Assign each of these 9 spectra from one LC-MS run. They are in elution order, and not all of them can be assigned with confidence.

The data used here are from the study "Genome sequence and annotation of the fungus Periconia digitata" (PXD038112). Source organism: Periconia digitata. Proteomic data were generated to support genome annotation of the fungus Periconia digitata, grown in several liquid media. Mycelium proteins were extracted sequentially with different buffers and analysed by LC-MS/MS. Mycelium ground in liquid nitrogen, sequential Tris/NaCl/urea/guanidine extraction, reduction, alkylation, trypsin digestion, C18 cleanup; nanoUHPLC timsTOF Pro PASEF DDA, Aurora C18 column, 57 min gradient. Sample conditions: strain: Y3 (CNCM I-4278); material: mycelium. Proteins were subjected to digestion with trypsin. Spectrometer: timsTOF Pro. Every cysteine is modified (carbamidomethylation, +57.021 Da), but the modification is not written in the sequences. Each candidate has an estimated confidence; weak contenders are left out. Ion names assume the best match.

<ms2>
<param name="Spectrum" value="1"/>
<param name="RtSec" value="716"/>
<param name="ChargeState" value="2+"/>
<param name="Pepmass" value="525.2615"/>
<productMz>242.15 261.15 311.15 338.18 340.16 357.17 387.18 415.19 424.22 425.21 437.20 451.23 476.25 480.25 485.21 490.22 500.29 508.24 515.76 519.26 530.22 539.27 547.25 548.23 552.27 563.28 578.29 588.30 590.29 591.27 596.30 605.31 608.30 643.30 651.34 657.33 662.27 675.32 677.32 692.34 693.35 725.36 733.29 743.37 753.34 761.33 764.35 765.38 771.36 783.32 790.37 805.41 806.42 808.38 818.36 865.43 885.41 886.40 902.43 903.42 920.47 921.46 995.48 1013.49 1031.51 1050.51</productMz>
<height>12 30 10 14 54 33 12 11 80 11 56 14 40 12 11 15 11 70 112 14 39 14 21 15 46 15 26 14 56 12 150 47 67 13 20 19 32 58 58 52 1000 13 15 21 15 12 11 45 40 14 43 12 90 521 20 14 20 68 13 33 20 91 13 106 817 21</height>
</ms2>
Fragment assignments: none made
Match: no confident match

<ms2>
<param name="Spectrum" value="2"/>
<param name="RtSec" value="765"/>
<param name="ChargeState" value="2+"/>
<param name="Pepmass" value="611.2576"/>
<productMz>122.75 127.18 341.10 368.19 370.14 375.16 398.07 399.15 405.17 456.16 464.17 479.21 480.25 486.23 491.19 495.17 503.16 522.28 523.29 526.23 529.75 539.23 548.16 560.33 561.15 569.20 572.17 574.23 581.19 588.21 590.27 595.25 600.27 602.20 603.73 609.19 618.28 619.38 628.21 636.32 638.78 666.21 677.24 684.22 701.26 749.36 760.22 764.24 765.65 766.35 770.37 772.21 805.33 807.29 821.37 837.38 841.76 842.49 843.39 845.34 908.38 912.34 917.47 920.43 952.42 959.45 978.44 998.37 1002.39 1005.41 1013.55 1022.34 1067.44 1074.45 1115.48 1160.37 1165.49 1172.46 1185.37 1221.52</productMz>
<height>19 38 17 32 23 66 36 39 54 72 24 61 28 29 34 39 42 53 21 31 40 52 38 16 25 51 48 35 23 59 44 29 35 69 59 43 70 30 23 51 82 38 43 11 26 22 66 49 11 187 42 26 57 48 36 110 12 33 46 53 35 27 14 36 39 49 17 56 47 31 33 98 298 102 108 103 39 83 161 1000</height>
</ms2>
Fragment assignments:
- y6, 766.35
- y7 +A, 837.38
- y8 +D, 952.42
- y9 +D, 1067.44
- b5, 456.16
- b7 +MN, 701.26
- b9 +PN, 912.34
- y5-NH3, 618.28
- y6-NH3^2+, 375.16
- y10-NH3^2+, 574.23
- b6-H2O, 569.20
- b7-NH3, 684.22
- parent, 1221.52
Match: GPDDAMNPNYK
Reliability: 90%
Other possibilities: n/a
Bonds covered: 6 of 10

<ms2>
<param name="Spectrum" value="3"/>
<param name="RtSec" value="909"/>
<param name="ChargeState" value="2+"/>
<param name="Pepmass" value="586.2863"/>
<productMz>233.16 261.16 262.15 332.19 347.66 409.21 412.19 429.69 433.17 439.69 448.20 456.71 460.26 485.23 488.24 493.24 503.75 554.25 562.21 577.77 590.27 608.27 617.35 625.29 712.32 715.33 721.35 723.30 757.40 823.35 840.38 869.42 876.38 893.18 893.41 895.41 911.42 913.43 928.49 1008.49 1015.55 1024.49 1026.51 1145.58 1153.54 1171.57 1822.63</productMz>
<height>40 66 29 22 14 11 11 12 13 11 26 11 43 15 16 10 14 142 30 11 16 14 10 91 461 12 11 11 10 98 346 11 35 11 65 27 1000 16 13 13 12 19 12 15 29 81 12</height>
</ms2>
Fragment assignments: none made
Match: not identified

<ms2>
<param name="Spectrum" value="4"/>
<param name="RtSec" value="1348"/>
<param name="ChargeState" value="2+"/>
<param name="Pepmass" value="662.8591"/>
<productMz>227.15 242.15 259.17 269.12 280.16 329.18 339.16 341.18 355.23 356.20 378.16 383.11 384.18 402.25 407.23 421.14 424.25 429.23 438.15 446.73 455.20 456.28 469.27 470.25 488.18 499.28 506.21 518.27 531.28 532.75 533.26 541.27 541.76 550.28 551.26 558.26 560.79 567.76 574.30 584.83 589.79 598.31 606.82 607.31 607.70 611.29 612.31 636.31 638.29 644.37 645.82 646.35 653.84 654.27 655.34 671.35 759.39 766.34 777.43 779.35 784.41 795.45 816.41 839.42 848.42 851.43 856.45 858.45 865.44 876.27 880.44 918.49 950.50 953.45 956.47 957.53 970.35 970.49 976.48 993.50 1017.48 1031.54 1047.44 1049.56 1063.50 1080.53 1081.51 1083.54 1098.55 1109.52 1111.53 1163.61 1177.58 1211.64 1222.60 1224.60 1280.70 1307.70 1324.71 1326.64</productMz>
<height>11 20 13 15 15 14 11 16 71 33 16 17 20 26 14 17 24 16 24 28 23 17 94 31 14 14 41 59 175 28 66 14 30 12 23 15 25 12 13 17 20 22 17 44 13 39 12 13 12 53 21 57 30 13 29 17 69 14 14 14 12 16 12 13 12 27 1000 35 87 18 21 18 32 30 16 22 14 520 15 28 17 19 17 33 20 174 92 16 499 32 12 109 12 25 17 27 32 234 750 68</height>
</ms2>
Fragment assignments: none made
Match: no reliable match

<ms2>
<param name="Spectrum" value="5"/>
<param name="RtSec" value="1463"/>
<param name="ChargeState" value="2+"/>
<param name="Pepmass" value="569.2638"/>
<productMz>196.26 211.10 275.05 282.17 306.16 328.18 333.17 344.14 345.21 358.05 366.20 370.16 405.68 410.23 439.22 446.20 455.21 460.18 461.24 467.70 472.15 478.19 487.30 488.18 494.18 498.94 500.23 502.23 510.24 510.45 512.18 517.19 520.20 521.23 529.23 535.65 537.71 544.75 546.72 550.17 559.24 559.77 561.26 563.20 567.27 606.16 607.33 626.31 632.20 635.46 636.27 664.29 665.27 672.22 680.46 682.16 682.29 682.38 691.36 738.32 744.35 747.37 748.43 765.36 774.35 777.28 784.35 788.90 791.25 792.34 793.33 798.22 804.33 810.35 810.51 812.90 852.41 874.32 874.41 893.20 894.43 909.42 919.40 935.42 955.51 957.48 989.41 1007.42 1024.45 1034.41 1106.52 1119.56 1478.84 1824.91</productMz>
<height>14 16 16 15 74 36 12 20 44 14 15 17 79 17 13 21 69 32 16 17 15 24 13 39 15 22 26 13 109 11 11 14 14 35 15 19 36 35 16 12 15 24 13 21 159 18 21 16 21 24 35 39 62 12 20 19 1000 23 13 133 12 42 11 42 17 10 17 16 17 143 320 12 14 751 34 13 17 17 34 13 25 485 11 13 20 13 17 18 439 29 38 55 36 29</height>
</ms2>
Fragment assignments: none made
Match: no peptide assigned

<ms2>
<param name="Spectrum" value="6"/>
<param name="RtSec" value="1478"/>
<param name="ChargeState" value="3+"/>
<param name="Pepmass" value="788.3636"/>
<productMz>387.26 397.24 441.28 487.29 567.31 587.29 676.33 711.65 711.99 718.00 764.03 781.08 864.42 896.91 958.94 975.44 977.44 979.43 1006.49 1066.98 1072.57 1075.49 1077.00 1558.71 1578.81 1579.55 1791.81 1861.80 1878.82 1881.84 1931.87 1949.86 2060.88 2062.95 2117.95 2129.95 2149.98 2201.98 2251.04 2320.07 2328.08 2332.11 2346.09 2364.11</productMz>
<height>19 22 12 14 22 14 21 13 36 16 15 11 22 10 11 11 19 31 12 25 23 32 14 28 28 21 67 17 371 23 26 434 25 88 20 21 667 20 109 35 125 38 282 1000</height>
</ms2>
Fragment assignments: none made
Match: unknown
Several fragments fit a peptide of similar m/z: LTSIASYNHLGNNDGMNLSSQK (3+, m/z 788.71): y8 864.42, y16 1791.81, y19 2062.95, y20 2149.98, y21 2251.04

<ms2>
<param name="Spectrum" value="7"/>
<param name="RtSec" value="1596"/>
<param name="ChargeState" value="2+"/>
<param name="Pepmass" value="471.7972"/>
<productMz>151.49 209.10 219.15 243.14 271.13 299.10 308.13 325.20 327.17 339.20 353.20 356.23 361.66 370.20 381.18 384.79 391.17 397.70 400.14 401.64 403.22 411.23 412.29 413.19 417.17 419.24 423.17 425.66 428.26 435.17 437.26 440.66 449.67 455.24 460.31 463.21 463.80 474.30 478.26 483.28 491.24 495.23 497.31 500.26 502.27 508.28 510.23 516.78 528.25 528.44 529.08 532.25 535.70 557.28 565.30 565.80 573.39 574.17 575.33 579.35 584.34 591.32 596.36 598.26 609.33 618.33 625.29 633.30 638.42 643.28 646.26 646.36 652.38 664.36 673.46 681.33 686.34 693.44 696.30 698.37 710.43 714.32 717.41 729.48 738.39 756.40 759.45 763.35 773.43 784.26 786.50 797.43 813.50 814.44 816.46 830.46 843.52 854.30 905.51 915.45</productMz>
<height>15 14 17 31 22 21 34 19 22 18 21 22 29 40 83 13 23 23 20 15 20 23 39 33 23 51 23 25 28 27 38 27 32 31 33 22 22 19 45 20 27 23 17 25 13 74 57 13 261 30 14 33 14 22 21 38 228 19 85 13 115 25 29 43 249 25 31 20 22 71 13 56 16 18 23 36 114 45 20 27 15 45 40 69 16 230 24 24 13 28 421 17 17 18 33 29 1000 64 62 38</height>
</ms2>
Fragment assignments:
- y4, 460.31
- y5 +L, 573.39
- y7 +GV, 729.48
- y8 +G, 786.50
- y9 +G, 843.52
- b5, 370.20
Match: VGGGVLISIK
Reliability: 80%
Other possibilities: n/a

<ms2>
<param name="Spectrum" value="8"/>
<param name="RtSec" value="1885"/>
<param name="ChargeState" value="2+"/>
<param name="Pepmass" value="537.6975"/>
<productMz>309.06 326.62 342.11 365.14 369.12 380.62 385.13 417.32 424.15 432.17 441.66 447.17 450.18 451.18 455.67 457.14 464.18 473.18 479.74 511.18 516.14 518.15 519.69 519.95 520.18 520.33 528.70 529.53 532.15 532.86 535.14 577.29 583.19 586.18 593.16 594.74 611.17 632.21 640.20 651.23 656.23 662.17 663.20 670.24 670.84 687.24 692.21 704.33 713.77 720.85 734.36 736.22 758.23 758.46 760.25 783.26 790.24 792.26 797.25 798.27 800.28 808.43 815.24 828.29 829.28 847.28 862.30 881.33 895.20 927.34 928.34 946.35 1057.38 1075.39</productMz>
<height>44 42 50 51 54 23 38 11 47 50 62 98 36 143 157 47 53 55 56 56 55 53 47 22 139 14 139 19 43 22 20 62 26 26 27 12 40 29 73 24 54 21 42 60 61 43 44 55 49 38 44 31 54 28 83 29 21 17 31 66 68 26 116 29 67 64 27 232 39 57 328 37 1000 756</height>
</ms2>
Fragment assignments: none made
Match: unassigned

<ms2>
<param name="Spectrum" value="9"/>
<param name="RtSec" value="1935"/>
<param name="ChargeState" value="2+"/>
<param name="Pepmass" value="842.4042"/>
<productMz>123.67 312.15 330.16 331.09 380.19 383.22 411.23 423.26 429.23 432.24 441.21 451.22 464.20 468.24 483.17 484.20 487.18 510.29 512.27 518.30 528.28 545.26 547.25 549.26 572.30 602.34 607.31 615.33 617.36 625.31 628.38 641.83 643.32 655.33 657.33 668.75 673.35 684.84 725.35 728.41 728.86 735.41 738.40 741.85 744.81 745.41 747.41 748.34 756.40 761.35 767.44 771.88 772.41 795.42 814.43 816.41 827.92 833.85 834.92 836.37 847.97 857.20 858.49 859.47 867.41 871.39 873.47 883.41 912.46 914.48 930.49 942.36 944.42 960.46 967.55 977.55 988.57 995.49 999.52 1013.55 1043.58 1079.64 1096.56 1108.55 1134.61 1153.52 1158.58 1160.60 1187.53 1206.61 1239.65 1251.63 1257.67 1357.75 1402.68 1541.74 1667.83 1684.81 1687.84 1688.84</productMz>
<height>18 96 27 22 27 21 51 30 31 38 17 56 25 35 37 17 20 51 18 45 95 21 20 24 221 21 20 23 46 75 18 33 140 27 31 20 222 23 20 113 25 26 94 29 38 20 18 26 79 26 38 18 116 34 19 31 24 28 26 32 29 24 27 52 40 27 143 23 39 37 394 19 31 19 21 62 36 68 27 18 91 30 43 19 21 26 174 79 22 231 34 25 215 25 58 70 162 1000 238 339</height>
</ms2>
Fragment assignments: none made
Match: unidentified